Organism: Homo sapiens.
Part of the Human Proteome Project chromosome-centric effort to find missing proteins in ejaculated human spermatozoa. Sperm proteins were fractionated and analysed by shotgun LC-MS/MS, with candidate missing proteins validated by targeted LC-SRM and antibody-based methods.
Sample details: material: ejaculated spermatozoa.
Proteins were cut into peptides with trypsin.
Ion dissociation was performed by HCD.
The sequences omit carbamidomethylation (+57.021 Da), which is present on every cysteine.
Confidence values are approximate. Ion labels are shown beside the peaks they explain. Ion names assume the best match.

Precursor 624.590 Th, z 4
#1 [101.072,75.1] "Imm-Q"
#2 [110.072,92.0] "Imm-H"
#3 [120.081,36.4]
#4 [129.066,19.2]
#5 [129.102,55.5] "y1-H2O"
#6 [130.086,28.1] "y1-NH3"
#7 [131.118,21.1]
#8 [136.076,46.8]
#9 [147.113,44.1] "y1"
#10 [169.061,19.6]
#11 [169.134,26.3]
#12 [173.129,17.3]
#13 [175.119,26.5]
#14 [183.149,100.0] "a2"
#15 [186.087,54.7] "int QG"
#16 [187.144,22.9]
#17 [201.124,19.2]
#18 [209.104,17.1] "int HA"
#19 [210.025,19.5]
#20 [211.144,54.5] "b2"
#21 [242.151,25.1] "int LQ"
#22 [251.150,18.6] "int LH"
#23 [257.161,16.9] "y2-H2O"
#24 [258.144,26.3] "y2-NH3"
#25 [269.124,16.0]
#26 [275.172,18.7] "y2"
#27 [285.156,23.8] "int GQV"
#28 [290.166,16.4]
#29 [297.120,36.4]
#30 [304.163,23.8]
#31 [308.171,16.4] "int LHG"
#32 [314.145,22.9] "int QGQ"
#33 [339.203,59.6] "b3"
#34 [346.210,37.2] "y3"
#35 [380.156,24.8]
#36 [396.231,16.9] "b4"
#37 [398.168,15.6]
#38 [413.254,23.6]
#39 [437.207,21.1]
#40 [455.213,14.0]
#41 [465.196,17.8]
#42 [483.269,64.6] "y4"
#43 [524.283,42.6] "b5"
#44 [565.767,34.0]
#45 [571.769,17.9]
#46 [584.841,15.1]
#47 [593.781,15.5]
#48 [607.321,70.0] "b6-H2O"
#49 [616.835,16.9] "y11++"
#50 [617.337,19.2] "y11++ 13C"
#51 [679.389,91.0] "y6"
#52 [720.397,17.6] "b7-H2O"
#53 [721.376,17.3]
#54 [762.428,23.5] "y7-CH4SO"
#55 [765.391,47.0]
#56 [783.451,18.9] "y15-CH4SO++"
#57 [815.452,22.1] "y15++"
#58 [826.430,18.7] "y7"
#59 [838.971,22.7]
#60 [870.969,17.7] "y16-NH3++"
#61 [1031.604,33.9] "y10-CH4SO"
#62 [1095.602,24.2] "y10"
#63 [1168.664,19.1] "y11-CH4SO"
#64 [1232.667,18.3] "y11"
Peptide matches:
* PLQGQTLQGQVLHGLVM[Oxidation]PVHAQK (0.90)
Monoisotopic mass: 2494.3478 Da | Explained intensity: 67% | Bond coverage: 13 of 22 | From protein: Protein SPATA31F1 (SPATA31F1, Q6ZU69) | Organism: Homo sapiens | Residues whose order the peaks leave open: P1-L2, T6-Q8, G9-L12, G14-V16, P18-V19